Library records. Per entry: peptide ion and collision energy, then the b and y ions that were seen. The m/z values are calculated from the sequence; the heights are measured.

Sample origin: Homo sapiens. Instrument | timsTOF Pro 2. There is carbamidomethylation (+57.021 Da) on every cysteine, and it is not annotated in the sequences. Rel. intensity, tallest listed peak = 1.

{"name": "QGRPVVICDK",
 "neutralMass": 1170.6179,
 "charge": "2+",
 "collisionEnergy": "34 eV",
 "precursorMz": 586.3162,
 "x": [262.140, 342.188, 422.170, 535.254, 538.310, 634.323, 637.378, 750.462, 910.493, 1025.520, 1043.567],
 "y": [1.00, 0.29, 0.62, 0.18, 0.15, 0.16, 0.69, 0.29, 0.29, 0.34, 0.30],
 "assignment": ["y2", "b3", "y3", "y4", "b5", "y5", "b6", "b7", "b8", "b9", "y9"]}

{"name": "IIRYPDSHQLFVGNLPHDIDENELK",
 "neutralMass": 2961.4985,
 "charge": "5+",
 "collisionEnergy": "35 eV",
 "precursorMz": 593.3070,
 "x": [491.759, 546.340, 555.788, 556.765, 612.330, 735.399, 747.352, 758.420, 796.899, 845.452, 870.434, 975.463, 982.510, 1209.575],
 "y": [0.26, 0.34, 1.00, 0.77, 0.31, 0.13, 0.21, 0.29, 0.26, 0.50, 0.18, 0.25, 0.20, 0.28],
 "assignment": ["b8²⁺", "b4", "b9²⁺", "y9²⁺", "b10²⁺", "b12²⁺", "y6", "b6", "y14²⁺", "b7", "y15²⁺", "y8", "b8", "y10"]}

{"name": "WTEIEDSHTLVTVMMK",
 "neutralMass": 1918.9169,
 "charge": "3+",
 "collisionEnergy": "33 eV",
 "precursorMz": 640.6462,
 "x": [278.153, 288.134, 409.194, 417.177, 508.262, 573.804, 609.310, 631.318, 656.314, 659.304, 706.838, 708.378, 752.381, 816.902, 821.462, 867.426, 922.510, 1261.628],
 "y": [1.00, 0.44, 0.93, 0.54, 0.52, 0.50, 0.36, 0.57, 0.27, 0.21, 0.80, 0.75, 0.61, 0.25, 0.63, 0.51, 0.28, 0.37],
 "assignment": ["y2", "b2", "y3", "b3", "y4", "y10²⁺", "y5", "y11²⁺", "b11²⁺", "b5", "b12²⁺", "y6", "y13²⁺", "y14²⁺", "y7", "y15²⁺", "y8", "y11"]}

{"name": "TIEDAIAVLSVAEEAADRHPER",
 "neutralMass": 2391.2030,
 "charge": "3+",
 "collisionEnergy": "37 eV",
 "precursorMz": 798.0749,
 "x": [215.139, 344.182, 401.214, 459.209, 530.246, 540.763, 640.803, 643.330, 690.337, 694.374, 714.367, 733.853, 790.395, 813.435, 839.929, 875.448, 880.438, 927.976, 931.990, 951.476, 967.508, 1013.551, 1025.022, 1080.518, 1089.543],
 "y": [0.44, 0.28, 0.09, 0.25, 0.37, 0.26, 0.18, 0.16, 0.30, 0.40, 0.32, 0.37, 1.00, 0.18, 0.29, 0.74, 0.23, 0.34, 0.22, 0.27, 0.34, 0.15, 0.42, 0.29, 0.88],
 "assignment": ["b2", "b3", "y3", "b4", "b5", "y9²⁺", "y11²⁺", "b6", "y12²⁺", "y5", "b7", "y13²⁺", "y14²⁺", "b8", "y15²⁺", "y16²⁺", "y7", "b18²⁺", "y17²⁺", "y8", "y18²⁺", "b10", "y19²⁺", "y9", "y20²⁺"]}

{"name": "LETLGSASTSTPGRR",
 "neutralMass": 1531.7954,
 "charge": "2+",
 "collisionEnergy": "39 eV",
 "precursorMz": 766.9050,
 "x": [344.182, 485.294, 514.287, 673.374, 932.491, 1019.523, 1048.516, 1189.628, 1290.676, 1358.691],
 "y": [0.80, 0.93, 0.79, 0.71, 0.20, 1.00, 0.46, 0.49, 0.61, 0.15],
 "assignment": ["b3", "y4", "b5", "y6", "y9", "y10", "b11", "y12", "y13", "b14"]}

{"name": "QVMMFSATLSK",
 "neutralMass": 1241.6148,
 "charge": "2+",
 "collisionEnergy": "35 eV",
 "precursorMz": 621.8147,
 "x": [347.229, 448.277, 490.215, 519.314, 606.346, 753.414, 795.353, 884.455, 1015.495, 1114.563],
 "y": [0.21, 0.88, 0.47, 0.36, 0.45, 0.40, 0.20, 1.00, 0.75, 0.28],
 "assignment": ["y3", "y4", "b4", "y5", "y6", "y7", "b7", "y8", "y9", "y10"]}

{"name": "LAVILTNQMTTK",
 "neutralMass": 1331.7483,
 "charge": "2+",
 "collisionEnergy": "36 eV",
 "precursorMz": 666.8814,
 "x": [284.197, 397.281, 480.249, 722.350, 823.398, 936.482, 1049.566],
 "y": [1.00, 0.48, 0.75, 0.58, 0.82, 0.87, 0.76],
 "assignment": ["b3", "b4", "y4", "y6", "y7", "y8", "y9"]}

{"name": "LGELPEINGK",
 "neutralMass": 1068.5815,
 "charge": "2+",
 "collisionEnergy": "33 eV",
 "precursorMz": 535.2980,
 "x": [300.155, 318.177, 413.239, 560.304, 657.357, 770.441, 899.483, 956.505],
 "y": [0.77, 0.94, 1.00, 0.68, 0.96, 0.30, 0.39, 0.83],
 "assignment": ["b3", "y3", "b4", "y5", "y6", "y7", "y8", "y9"]}

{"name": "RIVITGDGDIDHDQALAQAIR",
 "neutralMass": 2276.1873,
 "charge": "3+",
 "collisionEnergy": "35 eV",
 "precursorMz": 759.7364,
 "x": [558.336, 646.833, 704.347, 755.441, 768.376, 812.462, 870.516, 985.543],
 "y": [0.65, 0.54, 0.97, 0.59, 1.00, 0.82, 0.62, 0.62],
 "assignment": ["y5", "b12²⁺", "b13²⁺", "b7", "b14²⁺", "b8", "y8", "y9"]}

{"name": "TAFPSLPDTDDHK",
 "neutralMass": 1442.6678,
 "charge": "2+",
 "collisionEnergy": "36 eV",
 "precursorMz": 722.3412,
 "x": [417.213, 617.329, 730.300, 827.353, 940.437, 1027.469, 1124.522],
 "y": [0.62, 1.00, 0.74, 0.36, 0.70, 0.36, 0.56],
 "assignment": ["b4", "b6", "y6", "y7", "y8", "y9", "y10"]}

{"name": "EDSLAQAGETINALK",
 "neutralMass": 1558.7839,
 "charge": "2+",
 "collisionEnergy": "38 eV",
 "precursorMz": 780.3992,
 "x": [245.077, 331.234, 332.109, 445.193, 445.277, 516.230, 558.361, 644.289, 659.409, 715.326, 772.347, 788.451, 845.473, 901.390, 916.510, 1044.568, 1115.605, 1315.722],
 "y": [0.96, 0.56, 1.00, 0.90, 0.84, 0.52, 0.77, 0.54, 0.25, 0.59, 0.23, 0.62, 0.65, 0.46, 0.96, 0.97, 0.88, 0.24],
 "assignment": ["b2", "y3", "b3", "b4", "y4", "b5", "y5", "b6", "y6", "b7", "b8", "y7", "y8", "b9", "y9", "y10", "y11", "y13"]}

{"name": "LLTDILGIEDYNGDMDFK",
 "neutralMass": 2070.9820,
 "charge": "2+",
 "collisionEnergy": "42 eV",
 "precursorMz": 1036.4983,
 "x": [227.175, 294.181, 409.208, 443.250, 540.249, 556.334, 655.276, 669.418, 712.297, 726.440, 826.340, 839.524, 968.566, 1104.430, 1233.473, 1346.557, 1403.578, 1516.662],
 "y": [0.47, 0.57, 0.35, 0.66, 0.51, 1.00, 0.29, 0.63, 0.41, 0.69, 0.49, 0.35, 0.19, 0.68, 0.64, 0.48, 0.25, 0.28],
 "assignment": ["b2", "y2", "y3", "b4", "y4", "b5", "y5", "b6", "y6", "b7", "y7", "b8", "b9", "y9", "y10", "y11", "y12", "y13"]}

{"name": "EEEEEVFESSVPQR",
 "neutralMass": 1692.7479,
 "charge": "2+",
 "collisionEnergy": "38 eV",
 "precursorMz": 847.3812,
 "x": [259.092, 388.135, 400.230, 499.299, 517.178, 586.331, 646.220, 673.363, 745.289, 802.405, 949.474, 1021.400, 1048.542, 1108.432, 1306.627],
 "y": [1.00, 0.61, 0.64, 0.52, 0.56, 0.81, 0.60, 0.45, 0.51, 0.44, 0.24, 0.39, 0.33, 0.77, 0.55],
 "assignment": ["b2", "b3", "y3", "y4", "b4", "y5", "b5", "y6", "b6", "y7", "y8", "b8", "y9", "b9", "y11"]}